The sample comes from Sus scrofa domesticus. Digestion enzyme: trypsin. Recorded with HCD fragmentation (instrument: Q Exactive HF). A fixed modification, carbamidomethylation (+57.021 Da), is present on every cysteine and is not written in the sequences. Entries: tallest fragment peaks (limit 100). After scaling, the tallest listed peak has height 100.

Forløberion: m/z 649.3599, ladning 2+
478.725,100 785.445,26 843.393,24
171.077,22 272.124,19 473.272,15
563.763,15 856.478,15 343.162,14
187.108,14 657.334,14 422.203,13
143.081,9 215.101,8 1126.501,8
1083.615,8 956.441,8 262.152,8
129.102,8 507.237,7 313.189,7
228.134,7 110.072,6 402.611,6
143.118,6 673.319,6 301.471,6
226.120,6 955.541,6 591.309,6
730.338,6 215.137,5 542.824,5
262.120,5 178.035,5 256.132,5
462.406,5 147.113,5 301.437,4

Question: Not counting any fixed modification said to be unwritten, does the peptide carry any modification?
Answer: No reportable modification.

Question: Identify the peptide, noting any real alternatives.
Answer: DVGAVAPSKPASAK [confident]

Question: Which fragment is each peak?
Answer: y1 (147.113), y5 (473.272), y8 (785.445), y9 (856.478), y10 (955.541), y12 (1083.615), b2 (215.101), b3 (272.124), b4 (343.162), y1-H2O (129.102), a2 (187.108), internal VGA (228.134), internal PSK (313.189)

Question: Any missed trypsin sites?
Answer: Missed cleavages: none.

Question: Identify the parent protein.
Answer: Nucleolar and coiled-body phosphoprotein 1 isoform 3 (A0A480HP04), residues 504 to 517; it is shared, with other genes numbering 4.

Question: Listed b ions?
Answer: b2, b3 and b4.